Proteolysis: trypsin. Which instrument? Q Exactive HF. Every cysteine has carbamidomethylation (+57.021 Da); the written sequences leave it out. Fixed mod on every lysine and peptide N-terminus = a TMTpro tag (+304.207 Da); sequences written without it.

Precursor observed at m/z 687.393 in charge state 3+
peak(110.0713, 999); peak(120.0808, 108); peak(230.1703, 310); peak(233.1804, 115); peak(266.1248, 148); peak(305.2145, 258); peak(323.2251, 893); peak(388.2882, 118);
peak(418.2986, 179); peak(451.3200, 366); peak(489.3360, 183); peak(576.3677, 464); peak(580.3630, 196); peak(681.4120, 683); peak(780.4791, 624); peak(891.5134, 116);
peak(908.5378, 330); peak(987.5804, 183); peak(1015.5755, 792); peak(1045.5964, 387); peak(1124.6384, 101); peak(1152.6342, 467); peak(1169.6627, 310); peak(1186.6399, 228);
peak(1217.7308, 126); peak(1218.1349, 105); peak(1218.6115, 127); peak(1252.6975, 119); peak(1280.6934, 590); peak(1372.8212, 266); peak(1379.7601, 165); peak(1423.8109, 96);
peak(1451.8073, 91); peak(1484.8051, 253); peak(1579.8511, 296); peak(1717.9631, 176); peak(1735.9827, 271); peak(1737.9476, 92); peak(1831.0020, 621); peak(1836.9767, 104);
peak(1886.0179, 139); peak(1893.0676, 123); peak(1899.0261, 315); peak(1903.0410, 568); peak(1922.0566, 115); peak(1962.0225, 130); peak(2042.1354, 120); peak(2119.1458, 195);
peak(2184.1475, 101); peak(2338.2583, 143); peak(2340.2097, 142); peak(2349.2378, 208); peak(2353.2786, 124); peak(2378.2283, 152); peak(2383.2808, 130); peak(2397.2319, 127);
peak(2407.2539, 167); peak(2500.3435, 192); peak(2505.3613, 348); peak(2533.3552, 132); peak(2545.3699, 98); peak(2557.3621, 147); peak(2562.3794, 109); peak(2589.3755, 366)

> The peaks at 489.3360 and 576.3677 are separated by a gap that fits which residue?
Difference 87.0317, in line with serine (S) (residue mass 87.0320).

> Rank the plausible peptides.
- LASPGEGVHQVTEK (confident)

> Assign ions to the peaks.
110.0713 (imm(H)); 266.1248 (int(HQ)); 305.2145 (tag ion); 418.2986 (b1+); 451.3200 (y1+); 489.3360 (b2+); 576.3677 (b3+); 580.3630 (y2+); 681.4120 (y3+); 780.4791 (y4+); 891.5134 (y5-NH3+); 908.5378 (y5+); 987.5804 (a8+); 1015.5755 (b8+); 1045.5964 (y6+); 1124.6384 (a9+); 1152.6342 (b9+); 1252.6975 (a10+); 1280.6934 (b10+); 1379.7601 (b11+); 1484.8051 (y11+)